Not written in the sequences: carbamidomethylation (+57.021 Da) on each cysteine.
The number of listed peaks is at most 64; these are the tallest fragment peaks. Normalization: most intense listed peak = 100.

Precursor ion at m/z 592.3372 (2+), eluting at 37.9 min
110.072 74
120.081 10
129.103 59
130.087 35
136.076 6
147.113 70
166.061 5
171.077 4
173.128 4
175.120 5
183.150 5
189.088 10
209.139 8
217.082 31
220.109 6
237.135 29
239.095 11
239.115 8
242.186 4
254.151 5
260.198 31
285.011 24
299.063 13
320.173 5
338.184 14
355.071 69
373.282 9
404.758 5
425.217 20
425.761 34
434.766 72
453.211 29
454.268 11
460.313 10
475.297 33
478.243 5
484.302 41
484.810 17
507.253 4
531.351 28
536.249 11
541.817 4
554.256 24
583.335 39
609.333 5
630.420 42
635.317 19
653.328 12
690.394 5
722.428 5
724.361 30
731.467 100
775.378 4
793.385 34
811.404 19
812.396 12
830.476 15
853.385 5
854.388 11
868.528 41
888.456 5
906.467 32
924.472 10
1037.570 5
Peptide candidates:
* TDVHTVASLLK, probability 99%
Modifications: none
Theoretical neutral mass: 1182.6608 Da
Precursor error: -0.8 ppm
Matched intensity: 80%
Observed mass: 1182.660 Da
Residues the ladder does not order: none
Peak assignments:
731.467: y7
110.072: immonium H
434.766: y8(2+)
147.113: y1
129.103: y1-18
630.420: y6
868.528: y8
484.302: y9(2+)
583.335: parent-18(2+)
130.087: y1-17
793.385: b8-18
425.761: y8-18(2+)
475.297: y9-18(2+)
906.467: b9-18
217.082: b2
260.198: y2
724.361: b7
237.135: int. VH
453.211: b4
531.351: y5
554.256: b5
425.217: a4
811.404: b8
635.317: b6-18
338.184: int. VHT
653.328: b6
536.249: b5-18
460.313: y4
924.472: b9
189.088: a2
373.282: y3
239.115: int. HT
209.139: int. VH-28
320.173: int. VHT-18
1037.570: b10
242.186: y2-18
541.817: y10(2+)

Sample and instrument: Species of origin: Homo sapiens. MS2 fragmentation method: HCD.